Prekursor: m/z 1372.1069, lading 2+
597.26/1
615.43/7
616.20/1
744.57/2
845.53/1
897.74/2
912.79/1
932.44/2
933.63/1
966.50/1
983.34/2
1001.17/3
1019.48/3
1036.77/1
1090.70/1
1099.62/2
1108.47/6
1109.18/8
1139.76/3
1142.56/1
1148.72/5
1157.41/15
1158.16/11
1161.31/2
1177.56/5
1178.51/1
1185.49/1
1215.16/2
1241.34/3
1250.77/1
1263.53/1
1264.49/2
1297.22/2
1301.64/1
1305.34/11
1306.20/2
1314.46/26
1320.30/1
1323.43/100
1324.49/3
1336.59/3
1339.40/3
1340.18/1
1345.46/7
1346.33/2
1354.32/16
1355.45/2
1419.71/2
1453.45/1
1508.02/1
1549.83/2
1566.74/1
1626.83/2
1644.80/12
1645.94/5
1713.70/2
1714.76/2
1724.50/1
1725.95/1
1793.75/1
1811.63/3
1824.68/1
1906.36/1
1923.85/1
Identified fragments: 615.43 y5 | 1019.48 y9 | 1177.56 y11 +SA | 1644.80 y15 | 1157.41 y21²⁺ | 1215.16 y22²⁺ +D | 1099.62 b10 | 1108.47 y21-H3PO4²⁺ | 1148.72 y21-H2O²⁺ | 1339.40 b13-H3PO4 | 1323.43 parent-H3PO4²⁺ | 1645.94 y15 13C
Putative peptide: SQVDGSTEQS[Phospho]PKLESASSTEPEELK (0.50); alternatively SQVDGS[Phospho]TEQSPKLESASSTEPEELK (0.25); alternatively SQVDGST[Phospho]EQSPKLESASSTEPEELK (0.20)
Precursor neutral mass: 2742.199 Da

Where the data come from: Species: Arabidopsis thaliana. Guard cell protoplasts, TCA precipitation, urea lysis, reduction/alkylation, Lys-C/trypsin digestion, HAMMOC titania phosphopeptide enrichment, nanoLC C18 (80 min gradient), LTQ-Orbitrap DDA. Recorded for this sample: material: guard cell protoplasts; extract: phosphopeptide enrichment (HAMMOC titania). The protease here was trypsin. Acquisition was done on LTQ Orbitrap. Fragment tolerance: 0.5 m/z.